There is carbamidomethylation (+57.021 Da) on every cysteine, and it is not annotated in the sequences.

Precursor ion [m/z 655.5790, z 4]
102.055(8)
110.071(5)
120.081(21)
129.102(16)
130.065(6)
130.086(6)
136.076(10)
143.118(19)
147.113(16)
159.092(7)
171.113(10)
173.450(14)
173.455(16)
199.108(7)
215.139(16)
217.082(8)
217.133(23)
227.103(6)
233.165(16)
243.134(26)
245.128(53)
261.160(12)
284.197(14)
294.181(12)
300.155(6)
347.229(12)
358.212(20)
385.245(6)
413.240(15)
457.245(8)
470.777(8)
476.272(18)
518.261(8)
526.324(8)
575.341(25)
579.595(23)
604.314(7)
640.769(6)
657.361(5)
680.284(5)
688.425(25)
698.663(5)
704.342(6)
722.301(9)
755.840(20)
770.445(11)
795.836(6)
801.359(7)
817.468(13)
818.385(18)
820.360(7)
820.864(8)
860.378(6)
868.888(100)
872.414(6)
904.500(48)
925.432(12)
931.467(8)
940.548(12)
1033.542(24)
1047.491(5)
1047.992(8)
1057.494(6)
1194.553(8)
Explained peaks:
y_1 +K: 147.113
y_2 +F: 294.181
y_3 +Y: 457.245
y_4 +F: 604.314
y_6 +HM: 872.414
y_8 +NA: 1057.494
y_9 +H: 1194.553
y_12++ +GCV: 755.840
y_13++ +E: 820.360
y_14++ +P: 868.888
y_14+++: 579.595
y_15++ +I: 925.432
y_17++ +PF: 1047.491
y_17+++: 698.663
b_2 +GL: 171.113
b_3 +I: 284.197
b_4 +E: 413.240
b_5 +L: 526.324
b_7 +PF: 770.445
y_1-H2O: 129.102
y_1-NH3: 130.086
y_14-NH3++: 860.378
a_2: 143.118
a_4: 385.245
internal LPF: 358.212
internal PEGCVH: 680.284
E immonium: 102.055
H immonium: 110.071
F immonium: 120.081
Y immonium: 136.076
y_13++ M+1: 820.864
y_17++ M+1: 1047.992
Potential peptides:
  GLIELPFIPEGCVHNAHMFYFK - 99%
PTMs: only the fixed ones
Theoretical neutral mass: 2618.2814 Da
Share of listed intensity explained: 48%
Bonds covered: 15 of 21
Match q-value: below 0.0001
Source protein: Lipopolysaccharide biosynthesis protein RffA (rffA, A0AA86DYR3)
Protein positions: 275-296
Species: Sulfurospirillum multivorans

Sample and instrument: Species listed for the study: Sulfurospirillum multivorans and Sulfurospirillum cavolei NBRC 109482. Recorded for this sample: material: cells; extract: crude extract, short SDS gel cleanup. For digestion, trypsin was used. The spectra come from Orbitrap Fusion, and fragmentation was by HCD.